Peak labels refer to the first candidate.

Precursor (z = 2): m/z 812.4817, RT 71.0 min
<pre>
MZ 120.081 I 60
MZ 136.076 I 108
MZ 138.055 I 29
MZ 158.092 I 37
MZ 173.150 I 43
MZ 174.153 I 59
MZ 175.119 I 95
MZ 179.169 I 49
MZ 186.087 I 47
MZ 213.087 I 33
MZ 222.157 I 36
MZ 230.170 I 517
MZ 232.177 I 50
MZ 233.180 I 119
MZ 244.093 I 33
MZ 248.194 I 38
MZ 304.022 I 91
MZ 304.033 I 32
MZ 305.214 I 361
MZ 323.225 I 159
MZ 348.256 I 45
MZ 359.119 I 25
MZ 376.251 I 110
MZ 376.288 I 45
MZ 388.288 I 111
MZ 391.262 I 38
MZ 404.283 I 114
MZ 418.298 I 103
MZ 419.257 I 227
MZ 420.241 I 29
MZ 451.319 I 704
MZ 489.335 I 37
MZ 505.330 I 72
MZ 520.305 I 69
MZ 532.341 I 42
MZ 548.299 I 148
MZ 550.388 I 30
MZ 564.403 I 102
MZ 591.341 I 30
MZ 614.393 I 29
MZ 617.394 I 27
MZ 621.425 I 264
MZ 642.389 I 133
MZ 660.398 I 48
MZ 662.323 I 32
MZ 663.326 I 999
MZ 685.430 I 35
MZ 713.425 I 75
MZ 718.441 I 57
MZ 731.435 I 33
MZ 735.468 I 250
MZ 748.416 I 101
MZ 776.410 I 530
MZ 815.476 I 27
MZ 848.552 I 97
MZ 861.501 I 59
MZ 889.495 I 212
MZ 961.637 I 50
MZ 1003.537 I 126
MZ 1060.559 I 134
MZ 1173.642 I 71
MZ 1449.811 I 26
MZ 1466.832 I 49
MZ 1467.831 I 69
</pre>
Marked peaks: 451.319: y1; 564.403: y2; 621.425: y3; 735.468: y4; 848.552: y5; 961.637: y6; 419.257: b1; 548.299: b2; 663.326: b3; 776.410: b4; 889.495: b5; 1003.537: b6; 1060.559: b7; 1173.642: b8; 718.441: y4-NH3; 391.262: a1; 520.305: a2; 748.416: a4; 861.501: a5; 305.214: whole tag
Proposed sequence: (tmtpro)-NEDLINGIK(tmtpro)
Chance of being right: 0.99
Chemical formula: C59[13C]14H124N14[15N]4O22 | Calculated monoisotopic mass: 1622.9489 Da | Error: -0.0 ppm | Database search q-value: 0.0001

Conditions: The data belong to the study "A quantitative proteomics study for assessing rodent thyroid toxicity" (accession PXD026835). The sample analysed here came from Rattus norvegicus. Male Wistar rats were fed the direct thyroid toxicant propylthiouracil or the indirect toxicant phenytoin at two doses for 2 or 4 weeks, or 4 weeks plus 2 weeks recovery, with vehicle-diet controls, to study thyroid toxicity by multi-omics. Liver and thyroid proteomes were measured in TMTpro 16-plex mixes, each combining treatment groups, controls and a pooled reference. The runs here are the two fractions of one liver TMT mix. Protease for the digest: trypsin. Instrument: Q Exactive HF (fragmentation by HCD).